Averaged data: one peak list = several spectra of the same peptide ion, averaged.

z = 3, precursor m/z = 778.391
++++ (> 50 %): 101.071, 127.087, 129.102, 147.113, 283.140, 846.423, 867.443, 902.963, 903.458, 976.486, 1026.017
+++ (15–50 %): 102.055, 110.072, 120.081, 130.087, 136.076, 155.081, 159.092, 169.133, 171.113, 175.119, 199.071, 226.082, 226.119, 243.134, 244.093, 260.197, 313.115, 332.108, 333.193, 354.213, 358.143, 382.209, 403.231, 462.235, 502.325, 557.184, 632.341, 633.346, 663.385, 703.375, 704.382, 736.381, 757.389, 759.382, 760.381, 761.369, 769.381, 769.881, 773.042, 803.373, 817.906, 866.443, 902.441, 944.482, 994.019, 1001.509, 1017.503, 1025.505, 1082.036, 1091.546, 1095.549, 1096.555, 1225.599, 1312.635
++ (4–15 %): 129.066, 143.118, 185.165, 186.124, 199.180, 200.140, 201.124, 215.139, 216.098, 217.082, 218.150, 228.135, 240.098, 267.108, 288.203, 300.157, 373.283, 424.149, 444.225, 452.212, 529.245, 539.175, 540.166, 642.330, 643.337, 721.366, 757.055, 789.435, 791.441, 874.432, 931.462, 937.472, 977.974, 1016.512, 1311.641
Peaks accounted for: 147.11: y1 +K, 260.20: y2 +I, 373.28: y3 +I, 502.33: y4 +E, 789.44: y7 +ATD, 1001.51: y9 +PD, 643.34: y11(2+) +QR, 736.38: y12(2+) +W, 817.91: y13(2+) +Y, 846.42: y14(2+) +G, 902.96: y15(2+) +L, 976.49: y16(2+) +M[Oxidation], 1026.02: y17(2+) +V, 759.38: y19(3+) +PQ, 155.08: b2 +GP, 283.14: b3 +Q, 382.21: b4 +V, 529.25: b5 +M[Oxidation], 642.33: b6 +L, 129.10: y1-18, 130.09: y1-17, 444.23: y8-17(2+), 944.48: y16-64(2+), 994.02: y17-64(2+), 1017.50: y17-17(2+), 127.09: a2, 354.21: a4, 757.06: prec-64(3+), 101.07: imm Q, 102.06: imm E, 136.08: imm Y, 159.09: imm W, 757.39: prec-64(3+) M+1, 903.46: y15(2+) M+1
Potential peptides:
1. GPQVM[Oxidation]LGYWQRPDATDEIIK (99%)
Modifications: oxidation on M5
Calculated mass: 2332.1522 Da
Bond coverage: 15 of 19
Order not shown by the fragments: Q10-R11, P12-D13, A14-D16

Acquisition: The biological material was derived from Escherichia coli. Fragmentation technique: HCD.